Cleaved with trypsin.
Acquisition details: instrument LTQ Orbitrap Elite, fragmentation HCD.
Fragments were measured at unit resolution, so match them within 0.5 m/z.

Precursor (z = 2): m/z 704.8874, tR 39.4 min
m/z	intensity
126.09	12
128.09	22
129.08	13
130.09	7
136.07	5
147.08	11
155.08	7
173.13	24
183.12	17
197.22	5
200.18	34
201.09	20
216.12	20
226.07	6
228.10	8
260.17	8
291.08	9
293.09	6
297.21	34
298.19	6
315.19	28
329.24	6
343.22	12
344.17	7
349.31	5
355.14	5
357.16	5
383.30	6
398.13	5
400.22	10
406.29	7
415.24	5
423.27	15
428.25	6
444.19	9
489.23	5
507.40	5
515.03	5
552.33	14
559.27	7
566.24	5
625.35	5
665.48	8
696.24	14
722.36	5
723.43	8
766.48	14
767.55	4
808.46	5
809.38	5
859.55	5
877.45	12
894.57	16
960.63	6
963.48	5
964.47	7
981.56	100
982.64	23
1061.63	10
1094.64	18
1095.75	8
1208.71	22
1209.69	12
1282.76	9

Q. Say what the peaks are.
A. 981.56 [y8], 297.21 [b3-H2O], 315.19 [b3], 173.13 [a2], 982.64 [y8 13C], 1208.71 [y10], 1094.64 [y9], 183.12 [b2-H2O], 894.57 [y7], 423.27 [y3], 552.33 [y4], 766.48 [y6], 696.24 [p-H2O²⁺], 877.45 [y7-NH3], 1209.69 [y10 13C], 147.08 [y1], 400.22 [a4], 260.17 [y2], 665.48 [y5], 1095.75 [y9 13C], 406.29 [y3-NH3], 964.47 [y8-NH3], 428.25 [b4], 136.07 [immonium Y], 625.35 [b6-H2O], 963.48 [y8-H2O], 767.55 [y6 13C]

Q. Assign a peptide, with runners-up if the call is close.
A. {"VTNISQTIEYLK": "99%"}

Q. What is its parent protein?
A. RNA methyltransferase, TrmH family, group 3 (Ccel_3320, B8I153, Ruminiclostridium cellulolyticum), residues 225 to 236.